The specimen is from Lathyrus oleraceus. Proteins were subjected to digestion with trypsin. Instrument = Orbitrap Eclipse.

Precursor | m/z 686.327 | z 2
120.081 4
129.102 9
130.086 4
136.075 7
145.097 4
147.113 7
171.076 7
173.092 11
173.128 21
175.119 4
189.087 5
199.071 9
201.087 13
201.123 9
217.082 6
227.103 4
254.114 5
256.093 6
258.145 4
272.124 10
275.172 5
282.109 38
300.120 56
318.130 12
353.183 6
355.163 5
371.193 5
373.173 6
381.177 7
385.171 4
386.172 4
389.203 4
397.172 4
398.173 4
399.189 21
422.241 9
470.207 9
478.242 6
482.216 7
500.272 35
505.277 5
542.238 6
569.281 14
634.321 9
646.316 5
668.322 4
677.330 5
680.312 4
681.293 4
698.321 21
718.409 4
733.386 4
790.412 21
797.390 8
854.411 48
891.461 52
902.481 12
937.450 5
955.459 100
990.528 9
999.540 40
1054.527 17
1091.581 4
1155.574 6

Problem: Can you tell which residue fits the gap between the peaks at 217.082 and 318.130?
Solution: The peaks are 101.048 apart, matching threonine (T) with residue mass 101.048.

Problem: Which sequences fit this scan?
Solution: N(+0.98)TTVTGVEM(+15.99)FQK - 98%

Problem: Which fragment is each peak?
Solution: {"immonium F": 120.081, "y1-H2O": 129.102, "y1-NH3": 130.086, "y1": 147.113, "internal TV-CO": 173.128, "a2": 189.087, "b2-H2O": 199.071, "internal TV": 201.123, "b2": 217.082, "y2-NH3": 258.145, "y2": 275.172, "b3-H2O": 300.120, "b3": 318.130, "y3": 422.241, "y4-CH4SO": 505.277, "y4": 569.281, "y5-CH4SO": 634.321, "prec-H2O^2": 677.330, "y5-H2O": 680.312, "y5-NH3": 681.293, "y5": 698.321, "y6-CH4SO": 733.386, "y7-CH4SO": 790.412, "y6": 797.390, "y7": 854.411, "y8-CH4SO": 891.461, "y8-H2O": 937.450, "y8": 955.459, "y9-CH4SO": 990.528, "y9": 1054.527, "y10-CH4SO": 1091.581, "y10": 1155.574}

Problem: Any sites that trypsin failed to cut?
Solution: None were missed.